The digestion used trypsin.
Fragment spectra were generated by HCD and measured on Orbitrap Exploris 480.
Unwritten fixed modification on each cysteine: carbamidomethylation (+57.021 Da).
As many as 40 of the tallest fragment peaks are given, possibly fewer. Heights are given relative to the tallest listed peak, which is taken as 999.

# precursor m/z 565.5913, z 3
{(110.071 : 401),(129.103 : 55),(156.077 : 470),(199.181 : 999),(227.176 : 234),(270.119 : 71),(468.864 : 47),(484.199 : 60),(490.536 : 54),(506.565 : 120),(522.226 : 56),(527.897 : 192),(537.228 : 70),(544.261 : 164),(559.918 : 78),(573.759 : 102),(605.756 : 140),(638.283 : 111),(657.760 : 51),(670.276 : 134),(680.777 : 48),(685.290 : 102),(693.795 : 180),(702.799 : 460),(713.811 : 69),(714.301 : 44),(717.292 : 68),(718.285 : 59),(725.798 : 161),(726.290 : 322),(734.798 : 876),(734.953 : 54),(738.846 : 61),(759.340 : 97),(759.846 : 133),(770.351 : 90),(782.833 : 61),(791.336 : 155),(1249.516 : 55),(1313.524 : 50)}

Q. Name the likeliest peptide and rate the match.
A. LIEEHQRM[+15.9949]EENNH (99%)

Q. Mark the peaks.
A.
a2	199.181
y11 2+	734.798
y1	156.077
y11-CH4SO 2+	702.799
H immonium	110.071
y11-NH3 2+	726.290
b2	227.176
y12 3+	527.897
prec-CH4SO 3+	544.261
y11-H2O 2+	725.798
y12 2+	791.336
y9 2+	605.756
y10 2+	670.276
y12-CH4SO 2+ isotope	759.846
y9-CH4SO 2+	573.759
y12-CH4SO 2+	759.340
b12 2+	770.351
prec-NH3 3+	559.918
y2	270.119
y8 2+	537.228
y12-NH3 2+	782.833